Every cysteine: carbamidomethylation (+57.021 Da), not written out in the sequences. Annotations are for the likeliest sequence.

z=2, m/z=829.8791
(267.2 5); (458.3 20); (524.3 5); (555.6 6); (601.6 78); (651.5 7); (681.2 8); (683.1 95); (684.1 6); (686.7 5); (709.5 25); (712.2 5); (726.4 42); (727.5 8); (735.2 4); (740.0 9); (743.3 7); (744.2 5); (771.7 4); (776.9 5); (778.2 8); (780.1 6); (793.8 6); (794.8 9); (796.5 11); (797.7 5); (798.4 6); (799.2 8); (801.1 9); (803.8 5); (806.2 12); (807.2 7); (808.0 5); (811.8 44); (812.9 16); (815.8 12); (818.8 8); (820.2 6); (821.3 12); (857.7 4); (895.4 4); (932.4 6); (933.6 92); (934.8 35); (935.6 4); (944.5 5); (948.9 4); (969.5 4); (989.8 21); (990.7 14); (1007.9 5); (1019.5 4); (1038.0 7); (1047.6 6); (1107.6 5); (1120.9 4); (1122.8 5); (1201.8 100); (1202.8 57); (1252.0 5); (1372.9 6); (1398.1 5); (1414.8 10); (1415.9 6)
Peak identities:
267.2,a2+
458.3,b3+
601.6,y11++
683.1,y12++
709.5,b6-NH3+
726.4,b6+
727.5,b6+ isotope
821.3,precursor-H2O++
933.6,y8+
934.8,y8+ isotope
1047.6,y9+
1122.8,b10+
1201.8,y11+
1202.8,y11+ isotope
Proposed peptide: MYYPGNPPTTQFDK (prob. 99%)
Formula: C76H107N17O23S; Precursor mass error: -0.6 ppm; Share of listed intensity explained: 60%; Observed mass: 1657.744 Da

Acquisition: Organism of origin: Selaginella moellendorffii. Experimental condition: run type: fraction series; material: green tissue; extract: native protein extract, size exclusion chromatography; fraction: SEC fraction 33. Protein cleavage by trypsin. The measurements were made on Orbitrap Fusion Lumos. Fragments were measured at unit resolution, so match them within 0.5 m/z.